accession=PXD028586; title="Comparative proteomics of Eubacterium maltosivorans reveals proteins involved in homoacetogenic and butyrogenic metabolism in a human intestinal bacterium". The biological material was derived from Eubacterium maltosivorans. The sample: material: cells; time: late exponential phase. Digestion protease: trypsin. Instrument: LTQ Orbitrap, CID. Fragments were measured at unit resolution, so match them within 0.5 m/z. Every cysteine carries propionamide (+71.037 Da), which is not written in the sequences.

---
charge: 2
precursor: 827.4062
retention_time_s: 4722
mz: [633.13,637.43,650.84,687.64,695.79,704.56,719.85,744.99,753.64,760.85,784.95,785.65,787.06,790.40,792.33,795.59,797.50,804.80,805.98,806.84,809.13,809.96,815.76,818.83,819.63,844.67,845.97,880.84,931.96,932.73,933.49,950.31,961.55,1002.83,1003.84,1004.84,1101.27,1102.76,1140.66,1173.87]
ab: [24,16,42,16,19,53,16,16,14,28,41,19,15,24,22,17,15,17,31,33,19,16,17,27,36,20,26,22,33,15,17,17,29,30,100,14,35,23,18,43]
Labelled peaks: {"y6": 704.56, "prec-H2O 2+": 818.83, "y7": 819.63, "y9": 1003.84, "y9 13C": 1004.84, "y10": 1102.76, "y11": 1173.87}
Possible sequences:
* M(+15.99)M(+15.99)DAAVAIDGPVYIR: 99%
Mods: oxidation on M1 and oxidation on M2; Calculated monoisotopic mass: 1652.7902 Da; Precursor mass error: +4.6 ppm; Matched intensity: 29%; Bonds covered: 5 of 14; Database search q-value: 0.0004; Protein: Transketolase (CPZ25_010840, A0A4P9CAR2); Protein positions: 147-161; Species: Eubacterium maltosivorans; Residues whose order the peaks leave open: M1-A4, A7-I8, G10-R15